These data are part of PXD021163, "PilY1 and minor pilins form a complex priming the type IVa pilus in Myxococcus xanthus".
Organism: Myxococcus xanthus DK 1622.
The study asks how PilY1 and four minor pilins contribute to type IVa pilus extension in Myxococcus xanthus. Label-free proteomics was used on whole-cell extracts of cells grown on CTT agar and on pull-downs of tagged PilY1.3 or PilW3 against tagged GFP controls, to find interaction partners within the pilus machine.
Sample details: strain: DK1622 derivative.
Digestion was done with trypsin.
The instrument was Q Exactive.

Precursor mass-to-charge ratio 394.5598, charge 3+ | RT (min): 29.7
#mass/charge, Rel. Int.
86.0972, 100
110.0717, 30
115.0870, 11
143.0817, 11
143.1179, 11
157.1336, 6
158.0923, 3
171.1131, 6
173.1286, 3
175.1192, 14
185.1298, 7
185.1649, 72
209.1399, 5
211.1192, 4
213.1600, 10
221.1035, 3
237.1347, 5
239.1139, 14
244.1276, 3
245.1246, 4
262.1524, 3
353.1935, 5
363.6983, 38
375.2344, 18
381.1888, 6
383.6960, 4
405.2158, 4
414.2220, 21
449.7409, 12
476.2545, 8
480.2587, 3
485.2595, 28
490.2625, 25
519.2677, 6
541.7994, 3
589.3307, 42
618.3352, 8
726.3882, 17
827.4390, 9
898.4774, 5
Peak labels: y_1+ +R 175.12, y_2+ +S 262.15, y_3+ +L 375.23, y_4+ +D 490.26, y_5+ +V 589.33, y_6+ +H 726.39, y_6++ 363.70, y_7+ +T 827.44, y_7++ 414.22, y_8+ +A 898.48, y_8++ 449.74, y_9++ +A 485.26, y_10++ +I 541.80, b_2+ +VI 213.16, y_1-NH3+ 158.09, y_2-NH3+ 245.12, y_7-H2O++ 405.22, y_9-H2O++ 476.25, a_2+ 185.16, internal-AA-CO 115.09, internal-AA 143.08, internal-IA-CO 157.13, internal-IA 185.13, internal-HV-CO 209.14, internal-TH-CO 211.12, internal-TH-H2O 221.10, internal-HV 237.13, internal-TH 239.11, internal-AAT 244.13, internal-AATH 381.19, imm L/I 86.10, imm H 110.07
Call: VIAATHVDLSR - 99%
Modifications: none; Monoisotopic mass: 1180.6564 Da; Precursor error: +1.0 ppm; Backbone bonds with an ion: 10 of 10; From protein: DNA-binding reponse regulator HsfA (hsfA, Q1D1F9); Position in protein: 284-294; Taxon: Myxococcus xanthus; Measured neutral mass: 1180.658 Da